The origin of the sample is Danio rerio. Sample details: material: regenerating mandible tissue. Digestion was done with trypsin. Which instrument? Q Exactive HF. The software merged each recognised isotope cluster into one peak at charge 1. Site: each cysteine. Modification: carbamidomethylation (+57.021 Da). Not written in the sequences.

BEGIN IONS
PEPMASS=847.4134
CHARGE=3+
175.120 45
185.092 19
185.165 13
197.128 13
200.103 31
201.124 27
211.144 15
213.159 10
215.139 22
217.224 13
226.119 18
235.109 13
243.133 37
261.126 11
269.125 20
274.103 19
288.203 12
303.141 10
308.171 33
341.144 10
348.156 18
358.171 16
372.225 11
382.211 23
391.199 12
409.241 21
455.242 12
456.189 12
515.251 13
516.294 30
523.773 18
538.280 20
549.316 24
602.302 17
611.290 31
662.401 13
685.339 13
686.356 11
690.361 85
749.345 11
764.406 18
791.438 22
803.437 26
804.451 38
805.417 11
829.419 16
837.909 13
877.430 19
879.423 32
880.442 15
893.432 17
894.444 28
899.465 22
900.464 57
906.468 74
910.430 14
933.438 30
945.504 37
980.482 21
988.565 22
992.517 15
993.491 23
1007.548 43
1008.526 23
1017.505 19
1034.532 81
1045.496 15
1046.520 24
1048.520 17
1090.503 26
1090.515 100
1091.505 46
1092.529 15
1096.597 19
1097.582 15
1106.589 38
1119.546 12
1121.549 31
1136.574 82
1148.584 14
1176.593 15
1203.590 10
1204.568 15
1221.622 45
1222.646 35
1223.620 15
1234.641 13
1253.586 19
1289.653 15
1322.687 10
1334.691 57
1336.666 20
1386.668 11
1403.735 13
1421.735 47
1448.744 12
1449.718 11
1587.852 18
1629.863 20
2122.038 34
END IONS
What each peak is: 175.120 (y1); 879.423 (y6); 1090.503 (y8); 1203.590 (y9); 602.302 (y9++); 2122.038 (y18); 185.092 (b2); 348.156 (b3); 1386.668 (y11-NH3)
Assignment: SPYAGTQMTVTSLLPNHEYQFR (90%)
Modified residues: none
Formula: C113H170N30O35S
Calculated monoisotopic mass: 2539.2166 Da
Precursor error: +0.7 ppm
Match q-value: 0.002
From protein: Titin isoform X1 (ttn.1, A0AC58GHJ4)
Residues: 12728-12749
Protein's organism: Danio rerio
Precursor neutral mass: 2539.218 Da